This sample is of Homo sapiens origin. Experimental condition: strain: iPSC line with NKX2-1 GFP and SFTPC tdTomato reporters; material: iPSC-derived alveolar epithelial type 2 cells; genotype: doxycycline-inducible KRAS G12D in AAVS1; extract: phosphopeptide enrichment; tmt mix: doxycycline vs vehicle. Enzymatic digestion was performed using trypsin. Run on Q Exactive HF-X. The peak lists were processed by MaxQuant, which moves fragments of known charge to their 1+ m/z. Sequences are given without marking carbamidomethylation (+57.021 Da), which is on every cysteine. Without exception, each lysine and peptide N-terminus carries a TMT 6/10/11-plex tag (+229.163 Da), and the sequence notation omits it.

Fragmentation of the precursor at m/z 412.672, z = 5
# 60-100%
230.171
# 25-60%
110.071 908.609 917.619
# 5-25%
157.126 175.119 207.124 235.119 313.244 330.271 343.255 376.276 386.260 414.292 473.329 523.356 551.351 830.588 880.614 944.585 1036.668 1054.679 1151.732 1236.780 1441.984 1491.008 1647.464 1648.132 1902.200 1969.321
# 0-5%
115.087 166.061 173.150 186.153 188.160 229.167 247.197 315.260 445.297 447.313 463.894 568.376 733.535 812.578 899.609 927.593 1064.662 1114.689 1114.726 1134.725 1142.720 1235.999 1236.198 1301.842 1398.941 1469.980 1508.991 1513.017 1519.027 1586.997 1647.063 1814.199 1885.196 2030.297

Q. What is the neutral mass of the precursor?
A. 2058.324 Da, from (m/z − 1.00728) × 5.

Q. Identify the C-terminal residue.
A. Lysine (K).

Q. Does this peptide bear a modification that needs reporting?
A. Modifications to report: none.

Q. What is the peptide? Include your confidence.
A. IAHKPHSKPK, high

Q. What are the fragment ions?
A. 110.071 immonium H; 207.124 int. PH-CO; 230.171 whole tag; 235.119 int. PH; 315.260 a(1); 343.255 b(1); 376.276 y(1); 414.292 b(2); 445.297 int. SK; 473.329 y(2); 523.356 a(3); 551.351 b(3); 812.578 y(3)-H2O; 830.588 y(3); 880.614 a(4); 899.609 y(4)-H2O; 908.609 b(4); 917.619 y(4); 1036.668 y(5)-H2O; 1054.679 y(5); 1114.726 a(6); 1142.720 b(6); 1151.732 y(6); 1508.991 y(7)

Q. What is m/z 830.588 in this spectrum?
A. It is y(3) at m/z 830.588: the last 3 residues (KPK), charge 1+.

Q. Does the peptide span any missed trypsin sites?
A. No, none.

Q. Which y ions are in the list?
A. y1, y2, y3, y4, y5, y6 and y7.

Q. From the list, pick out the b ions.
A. b1, b2, b3, b4 and b6.